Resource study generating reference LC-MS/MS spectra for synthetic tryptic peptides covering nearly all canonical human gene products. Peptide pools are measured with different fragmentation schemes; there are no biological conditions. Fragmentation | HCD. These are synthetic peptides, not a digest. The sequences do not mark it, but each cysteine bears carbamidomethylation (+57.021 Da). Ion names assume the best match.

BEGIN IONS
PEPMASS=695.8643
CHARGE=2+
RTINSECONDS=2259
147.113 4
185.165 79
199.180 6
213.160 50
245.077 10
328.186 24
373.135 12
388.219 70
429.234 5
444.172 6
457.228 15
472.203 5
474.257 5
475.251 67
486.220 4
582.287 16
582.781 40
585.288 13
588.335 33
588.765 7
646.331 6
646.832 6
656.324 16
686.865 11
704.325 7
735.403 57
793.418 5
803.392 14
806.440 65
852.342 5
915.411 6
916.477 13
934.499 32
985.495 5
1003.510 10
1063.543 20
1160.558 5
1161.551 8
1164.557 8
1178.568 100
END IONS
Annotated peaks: 147.11 is y1 | 388.22 is y4 | 475.25 is y5 | 588.34 is y6 | 735.40 is y7 | 806.44 is y8 | 934.50 is y9 | 1063.54 is y10 | 1178.57 is y11 | 646.33 is y12++ | 213.16 is b2 | 328.19 is b3 | 457.23 is b4 | 585.29 is b5 | 656.32 is b6 | 803.39 is b7 | 916.48 is b8 | 1003.51 is b9 | 1160.56 is y11-H2O | 1161.55 is y11-NH3 | 985.50 is b9-H2O | 185.17 is a2 | 429.23 is a4 | 686.87 is prec-H2O++ | 245.08 is int. DE | 373.14 is int. DEQ | 444.17 is int. DEQA | 486.22 is int. IDEQ | 646.83 is y12++ isotope
Best hit: VIDEQAFLSPGSK (confidence 0.99)
Modified residues: none | Share of listed intensity explained: 88% | Observed mass: 1389.714 Da | Residues the ladder does not order: P10-S12